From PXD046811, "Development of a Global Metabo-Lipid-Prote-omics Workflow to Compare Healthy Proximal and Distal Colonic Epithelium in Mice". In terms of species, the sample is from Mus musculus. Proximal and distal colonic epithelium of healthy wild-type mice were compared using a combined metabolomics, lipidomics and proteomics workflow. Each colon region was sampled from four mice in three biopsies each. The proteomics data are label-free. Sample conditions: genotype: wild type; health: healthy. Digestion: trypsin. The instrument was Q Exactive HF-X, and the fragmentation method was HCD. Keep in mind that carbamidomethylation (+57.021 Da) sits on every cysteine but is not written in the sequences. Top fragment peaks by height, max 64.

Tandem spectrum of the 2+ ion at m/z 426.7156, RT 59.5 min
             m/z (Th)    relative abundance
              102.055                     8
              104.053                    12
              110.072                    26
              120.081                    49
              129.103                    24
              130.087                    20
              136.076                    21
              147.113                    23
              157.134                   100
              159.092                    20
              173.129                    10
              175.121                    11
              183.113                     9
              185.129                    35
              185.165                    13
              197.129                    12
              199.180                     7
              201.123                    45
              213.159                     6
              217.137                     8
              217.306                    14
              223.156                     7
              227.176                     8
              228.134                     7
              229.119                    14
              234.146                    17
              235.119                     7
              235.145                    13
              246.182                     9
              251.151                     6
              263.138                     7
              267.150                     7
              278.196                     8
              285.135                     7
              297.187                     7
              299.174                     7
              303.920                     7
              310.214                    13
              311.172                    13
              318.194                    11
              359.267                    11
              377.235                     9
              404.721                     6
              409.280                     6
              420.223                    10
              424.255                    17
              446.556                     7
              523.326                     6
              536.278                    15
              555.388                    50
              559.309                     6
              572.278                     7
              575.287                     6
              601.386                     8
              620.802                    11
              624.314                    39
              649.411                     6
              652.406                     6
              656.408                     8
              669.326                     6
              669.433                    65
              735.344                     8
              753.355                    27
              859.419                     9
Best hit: VEGFWSK
Probability: 99%
Modified residues: none
Chemical formula: C41H57N9O11
Monoisotopic mass: 851.4178 Da
Share of listed intensity explained: 31%
Bond coverage: 5 of 6
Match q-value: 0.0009
From protein: Activity-dependent neuroprotector homeobox protein (Adnp, Q9Z103)
Protein positions: 1042-1048
Organism: Mus musculus
Neutral mass: 851.417 Da
Order not fixed by the main ion series: G3-F4
Annotation:
102.055	E immonium
120.081	F immonium
129.103	y1-H2O
130.087	y1-NH3
147.113	y1
159.092	W immonium
201.123	a2
229.119	b2
234.146	y2
420.223	y3
624.314	y5
735.344	y6-H2O
753.355	y6